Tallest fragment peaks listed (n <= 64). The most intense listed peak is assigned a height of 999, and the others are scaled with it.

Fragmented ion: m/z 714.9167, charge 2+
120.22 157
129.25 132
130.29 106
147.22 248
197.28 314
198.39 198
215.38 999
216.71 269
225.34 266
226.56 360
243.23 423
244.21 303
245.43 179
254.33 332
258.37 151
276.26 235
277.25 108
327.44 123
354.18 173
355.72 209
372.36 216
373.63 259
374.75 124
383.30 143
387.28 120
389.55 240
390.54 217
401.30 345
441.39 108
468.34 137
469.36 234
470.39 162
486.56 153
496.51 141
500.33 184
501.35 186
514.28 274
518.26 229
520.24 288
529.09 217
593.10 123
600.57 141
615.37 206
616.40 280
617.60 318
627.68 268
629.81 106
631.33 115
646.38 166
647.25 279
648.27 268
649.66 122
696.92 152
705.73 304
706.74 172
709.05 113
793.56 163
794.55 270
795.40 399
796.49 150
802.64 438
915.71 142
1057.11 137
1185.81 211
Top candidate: ELM[Oxidation]QVVLAR[Deamidated]KPK
Estimated confidence: about even, 55%
Close rivals: ELM[Oxidation]QVVLARKPK selected as M+1, less likely, 15%; ELM[Oxidation]Q[Deamidated]VVLARKPK, less likely, 10%; GTIEILSDVQLIK, less likely, 5%
Measured neutral mass: 1427.819 Da
Ion assignments, assuming the first:
147.22 y1
372.36 y3
600.57 y5
243.23 b2
518.26 b4
617.60 b5
1185.81 b10
129.25 y1-H2O
225.34 b2-H2O
500.33 b4-H2O
501.35 b4-NH3
215.38 a2
705.73 prec-H2O++

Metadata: The sample was sourced from Mus musculus. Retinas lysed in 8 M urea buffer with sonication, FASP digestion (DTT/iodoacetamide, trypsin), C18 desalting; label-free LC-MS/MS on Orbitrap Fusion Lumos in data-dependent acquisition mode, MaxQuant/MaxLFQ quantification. Sample conditions: material: retina; genotype: RhoP23H/WT heterozygous; health: retinitis pigmentosa model (autosomal dominant). Cleavage enzyme: trypsin. Spectra were acquired by HCD fragmentation; the instrument was Orbitrap Fusion Lumos. Expect fragment mass errors of up to 0.5 m/z.